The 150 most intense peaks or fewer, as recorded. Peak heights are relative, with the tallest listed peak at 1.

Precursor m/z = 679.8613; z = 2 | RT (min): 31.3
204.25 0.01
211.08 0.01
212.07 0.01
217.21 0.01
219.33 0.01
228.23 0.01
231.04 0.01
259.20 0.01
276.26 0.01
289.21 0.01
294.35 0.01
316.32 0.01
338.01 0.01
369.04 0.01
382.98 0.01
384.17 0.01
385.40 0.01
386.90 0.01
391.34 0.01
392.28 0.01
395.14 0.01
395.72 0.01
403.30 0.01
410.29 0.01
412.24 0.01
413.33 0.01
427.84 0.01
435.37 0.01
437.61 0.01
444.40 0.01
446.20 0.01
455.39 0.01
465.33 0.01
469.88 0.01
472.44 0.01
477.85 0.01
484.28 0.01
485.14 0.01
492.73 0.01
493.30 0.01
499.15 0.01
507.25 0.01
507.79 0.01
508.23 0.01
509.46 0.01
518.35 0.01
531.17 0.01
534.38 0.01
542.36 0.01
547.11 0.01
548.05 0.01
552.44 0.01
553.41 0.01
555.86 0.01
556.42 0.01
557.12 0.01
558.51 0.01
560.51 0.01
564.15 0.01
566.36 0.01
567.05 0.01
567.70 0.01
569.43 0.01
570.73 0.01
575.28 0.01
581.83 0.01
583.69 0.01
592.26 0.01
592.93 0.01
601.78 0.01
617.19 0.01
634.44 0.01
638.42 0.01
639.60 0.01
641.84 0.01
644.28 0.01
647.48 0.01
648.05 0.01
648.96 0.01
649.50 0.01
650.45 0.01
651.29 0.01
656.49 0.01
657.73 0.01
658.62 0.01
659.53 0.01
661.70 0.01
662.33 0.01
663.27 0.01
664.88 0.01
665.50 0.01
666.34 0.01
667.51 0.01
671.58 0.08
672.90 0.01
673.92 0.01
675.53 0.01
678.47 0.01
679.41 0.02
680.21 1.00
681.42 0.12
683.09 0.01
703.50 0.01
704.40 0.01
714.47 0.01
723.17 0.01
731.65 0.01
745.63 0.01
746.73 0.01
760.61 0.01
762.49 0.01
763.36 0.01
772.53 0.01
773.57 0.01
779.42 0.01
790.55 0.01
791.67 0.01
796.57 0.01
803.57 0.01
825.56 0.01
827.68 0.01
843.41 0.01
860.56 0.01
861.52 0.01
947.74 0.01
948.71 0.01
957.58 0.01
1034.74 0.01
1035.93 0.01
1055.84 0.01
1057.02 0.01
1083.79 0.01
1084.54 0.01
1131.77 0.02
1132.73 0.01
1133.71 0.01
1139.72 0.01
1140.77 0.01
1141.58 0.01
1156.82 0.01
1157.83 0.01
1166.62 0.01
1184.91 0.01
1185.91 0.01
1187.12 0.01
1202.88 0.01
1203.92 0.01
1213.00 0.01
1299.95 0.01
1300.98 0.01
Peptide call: RAPSSGFSPPVTR, probability 99%
Mods: none; Elemental formula: C59H95N19O18; Share of listed intensity explained: 9%; Cleavages seen: 9 of 12; Cleavage: one end was not made by the enzyme
Fragment annotation: y11+ (1131.77), b8+ (790.55), y12+ (1202.88), b6+ (556.42), a11+ (1055.84), y11+ isotope (1132.73), b8+ isotope (791.67), y5-NH3+ (552.44), y2-NH3+ (259.20), y6+ (656.49), b11+ (1083.79), y5+ (569.43), y12+ isotope (1203.92), b2+ (228.23), y10+ (1034.74), b8-H2O+ (772.53), y2+ (276.26), y8+ (860.56), y9+ (947.74), a12+ (1156.82), b7+ (703.50), y6-NH3+ (639.60), b12-H2O+ (1166.62), y5-NH3+ isotope (553.41), y8+ isotope (861.52), y9+ isotope (948.71), b7+ isotope (704.40), y10+ isotope (1035.93)

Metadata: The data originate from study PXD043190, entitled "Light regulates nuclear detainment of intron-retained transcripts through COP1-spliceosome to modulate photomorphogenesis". The sample comes from Arabidopsis thaliana. Sample conditions: genotype: DCS4 overexpression (Flag tag); treatment: immunoprecipitation bait DCS4 (Flag tag). enzyme=trypsin. Setup: Orbitrap Fusion, HCD. Fragment tolerance: 0.5 m/z.